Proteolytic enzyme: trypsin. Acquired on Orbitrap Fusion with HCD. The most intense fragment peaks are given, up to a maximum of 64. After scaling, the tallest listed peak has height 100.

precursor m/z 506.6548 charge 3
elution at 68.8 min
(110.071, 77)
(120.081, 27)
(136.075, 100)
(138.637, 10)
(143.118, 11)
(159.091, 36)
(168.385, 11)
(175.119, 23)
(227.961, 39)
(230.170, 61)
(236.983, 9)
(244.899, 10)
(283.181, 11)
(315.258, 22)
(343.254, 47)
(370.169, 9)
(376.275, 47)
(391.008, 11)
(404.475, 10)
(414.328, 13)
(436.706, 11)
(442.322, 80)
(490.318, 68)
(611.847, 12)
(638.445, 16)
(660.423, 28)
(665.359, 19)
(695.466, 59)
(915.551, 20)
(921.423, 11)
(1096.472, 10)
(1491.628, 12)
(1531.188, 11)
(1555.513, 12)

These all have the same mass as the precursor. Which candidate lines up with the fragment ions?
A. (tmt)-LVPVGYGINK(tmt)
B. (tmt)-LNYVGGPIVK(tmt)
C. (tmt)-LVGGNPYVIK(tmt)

A

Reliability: confident, 99%
Annotation: 376.275 y1, 490.318 y2, 660.423 y4, 343.254 b1, 442.322 b2, 638.445 b4, 695.466 b5, 915.551 b7, 315.258 a1, 414.328 a2, 136.075 imm(Y), 230.170 intact tag